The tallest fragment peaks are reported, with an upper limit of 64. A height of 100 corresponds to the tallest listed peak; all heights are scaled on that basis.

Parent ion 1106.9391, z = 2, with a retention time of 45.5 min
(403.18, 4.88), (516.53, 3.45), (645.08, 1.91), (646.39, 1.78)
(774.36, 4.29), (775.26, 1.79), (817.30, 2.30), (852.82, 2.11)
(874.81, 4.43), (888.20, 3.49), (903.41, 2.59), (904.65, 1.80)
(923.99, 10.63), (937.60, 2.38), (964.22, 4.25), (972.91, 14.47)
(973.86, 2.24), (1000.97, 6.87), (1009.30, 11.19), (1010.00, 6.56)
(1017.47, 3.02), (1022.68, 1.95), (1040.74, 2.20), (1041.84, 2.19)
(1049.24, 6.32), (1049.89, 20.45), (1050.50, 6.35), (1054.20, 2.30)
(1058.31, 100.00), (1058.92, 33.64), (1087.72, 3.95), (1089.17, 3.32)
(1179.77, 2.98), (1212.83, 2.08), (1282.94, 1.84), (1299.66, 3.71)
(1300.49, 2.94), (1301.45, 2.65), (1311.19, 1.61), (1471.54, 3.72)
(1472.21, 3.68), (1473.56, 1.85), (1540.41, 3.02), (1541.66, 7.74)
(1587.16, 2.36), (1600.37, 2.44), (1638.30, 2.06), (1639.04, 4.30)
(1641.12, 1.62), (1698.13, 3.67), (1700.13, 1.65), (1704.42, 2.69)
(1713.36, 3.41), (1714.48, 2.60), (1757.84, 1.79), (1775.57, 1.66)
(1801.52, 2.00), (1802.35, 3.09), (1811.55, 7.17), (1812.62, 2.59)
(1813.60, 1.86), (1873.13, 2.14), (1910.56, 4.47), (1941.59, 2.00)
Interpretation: GLVAAYS(ph)GDS(ph)DNEEELVER
Confidence: very likely
Could also be: GLVAAY(ph)SGDS(ph)DNEEELVER (long shot)
Modifications: phosphorylation on S7 and phosphorylation on S10
Molecular formula: C85H135N23O42P2
Precursor mass error: +1.2 ppm
Protein match: RNA-binding protein 5 (Rbm5, Q91YE7)
Location: 615-633
Taxon: Mus musculus
Measured neutral mass: 2211.864 Da
Residues whose order the peaks leave open: G1-S7, G8-D9, S10-D11, V17-R19
Interpreted peaks (first sequence): 403.18 y(3), 516.53 y(4), 774.36 y(6), 903.41 y(7), 1017.47 y(8), 1299.66 y(10), 1471.54 y(12), 1058.31 precursor-H3PO4²⁺, 775.26 y(6) M+1, 1300.49 y(10) M+1

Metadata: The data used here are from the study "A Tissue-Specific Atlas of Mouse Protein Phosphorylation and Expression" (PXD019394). The specimen is from Mus musculus. Sample conditions: run type: fraction series; material: testis; extract: phosphopeptides, SCX-IMAC enrichment; fraction: 2. The digesting enzyme was trypsin. Recorded with CID fragmentation (instrument: LTQ Orbitrap). MS2 resolution: low (0.5 m/z tolerance).